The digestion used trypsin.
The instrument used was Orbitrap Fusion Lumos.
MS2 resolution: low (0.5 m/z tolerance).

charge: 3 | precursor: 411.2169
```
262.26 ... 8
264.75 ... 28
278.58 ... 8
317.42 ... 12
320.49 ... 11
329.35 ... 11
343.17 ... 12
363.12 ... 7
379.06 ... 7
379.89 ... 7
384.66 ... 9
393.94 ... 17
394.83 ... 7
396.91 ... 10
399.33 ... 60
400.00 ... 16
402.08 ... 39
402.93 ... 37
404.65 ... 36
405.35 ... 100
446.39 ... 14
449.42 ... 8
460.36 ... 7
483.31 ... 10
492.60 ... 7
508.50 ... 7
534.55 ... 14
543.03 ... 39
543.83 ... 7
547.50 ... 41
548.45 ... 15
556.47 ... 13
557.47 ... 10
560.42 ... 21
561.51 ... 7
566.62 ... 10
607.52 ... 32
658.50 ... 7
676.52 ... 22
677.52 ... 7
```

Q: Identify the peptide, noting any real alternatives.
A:
* FTHAVETEAVK - 95%

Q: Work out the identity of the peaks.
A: 405.35 -> parent-H2O^3+; 547.50 -> y5; 543.03 -> y10^2+; 676.52 -> y6; 393.94 -> b7^2+; 548.45 -> y5 iso1; 446.39 -> y4; 556.47 -> b5; 317.42 -> y3; 449.42 -> b8-H2O^2+; 492.60 -> y9^2+; 658.50 -> y6-H2O; 677.52 -> y6 iso1